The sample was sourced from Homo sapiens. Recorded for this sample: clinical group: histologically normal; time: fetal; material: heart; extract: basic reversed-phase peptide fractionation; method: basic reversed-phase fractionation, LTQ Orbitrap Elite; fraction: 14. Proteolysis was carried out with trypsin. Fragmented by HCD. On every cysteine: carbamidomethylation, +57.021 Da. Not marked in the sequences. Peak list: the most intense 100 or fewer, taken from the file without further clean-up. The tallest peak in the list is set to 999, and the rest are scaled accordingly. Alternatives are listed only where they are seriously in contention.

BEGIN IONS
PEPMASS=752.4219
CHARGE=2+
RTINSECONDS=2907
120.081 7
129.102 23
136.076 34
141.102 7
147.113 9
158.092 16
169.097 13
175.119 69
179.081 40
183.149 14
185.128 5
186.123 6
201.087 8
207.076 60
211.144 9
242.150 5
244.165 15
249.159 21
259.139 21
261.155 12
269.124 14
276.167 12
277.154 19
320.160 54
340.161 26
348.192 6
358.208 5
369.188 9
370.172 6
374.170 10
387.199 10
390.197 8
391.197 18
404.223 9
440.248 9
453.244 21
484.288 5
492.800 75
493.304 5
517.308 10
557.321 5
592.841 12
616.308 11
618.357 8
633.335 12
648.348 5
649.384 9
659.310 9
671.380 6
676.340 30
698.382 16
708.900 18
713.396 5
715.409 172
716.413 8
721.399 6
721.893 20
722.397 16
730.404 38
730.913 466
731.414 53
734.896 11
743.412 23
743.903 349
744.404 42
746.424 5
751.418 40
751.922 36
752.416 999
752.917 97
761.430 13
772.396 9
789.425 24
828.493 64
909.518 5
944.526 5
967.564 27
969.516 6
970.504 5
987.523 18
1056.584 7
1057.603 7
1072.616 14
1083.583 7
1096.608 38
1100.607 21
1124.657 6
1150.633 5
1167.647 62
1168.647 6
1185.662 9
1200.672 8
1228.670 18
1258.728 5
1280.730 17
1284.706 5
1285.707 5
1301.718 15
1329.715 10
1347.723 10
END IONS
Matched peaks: {"175.119": "y1 +R", "276.167": "y2 +T", "404.223": "y3 +Q", "517.308": "y4 +L", "618.357": "y5 +T", "715.409": "y6 +P", "358.208": "y6^2", "828.493": "y7 +I", "492.800": "y8^2 +R", "557.321": "y9^2 +E", "592.841": "y10^2 +A", "649.384": "y11^2 +L", "207.076": "b1 +[Carbamyl]-Y", "320.160": "b2 +L", "391.197": "b3 +A", "676.340": "b5 +ER", "789.425": "b6 +I", "987.523": "b8 +PT", "1100.607": "b9 +L", "1228.670": "b10 +Q", "1329.715": "b11 +T", "158.092": "y1-NH3", "259.139": "y2-NH3", "387.199": "y3-NH3", "698.382": "y6-NH3", "967.564": "y8-NH3", "484.288": "y8-NH3^2", "1096.608": "y9-NH3", "1167.647": "y10-NH3", "1280.730": "y11-NH3", "659.310": "b5-NH3", "772.396": "b6-NH3", "969.516": "b8-H2O", "970.504": "b8-NH3", "1083.583": "b9-NH3", "179.081": "a1", "648.348": "a5", "761.430": "a6", "1072.616": "a9", "1200.672": "a10", "1301.718": "a11", "743.412": "parent-H2O^2", "743.903": "parent-NH3^2", "752.416": "parent^2", "183.149": "internal IP-CO", "185.128": "internal LA", "201.087": "internal AE", "211.144": "internal IP", "242.150": "internal LQ", "440.248": "internal PTLQ", "136.076": "Imm-Y", "493.304": "y8^2 M+1", "716.413": "y6 M+1", "744.404": "parent-NH3^2 M+1", "752.917": "parent^2 M+1", "1168.647": "y10-NH3 M+1"}
Top hit: [Carbamyl]-YLAERIPTLQTR
Match probability: 99%
Runners-up: none
Modified residues: carbamylation on the N-terminus; Formula: C66H110N20O20; Theoretical neutral mass: 1502.8205 Da; Bond coverage: 11 of 11; Protein's organism: Homo sapiens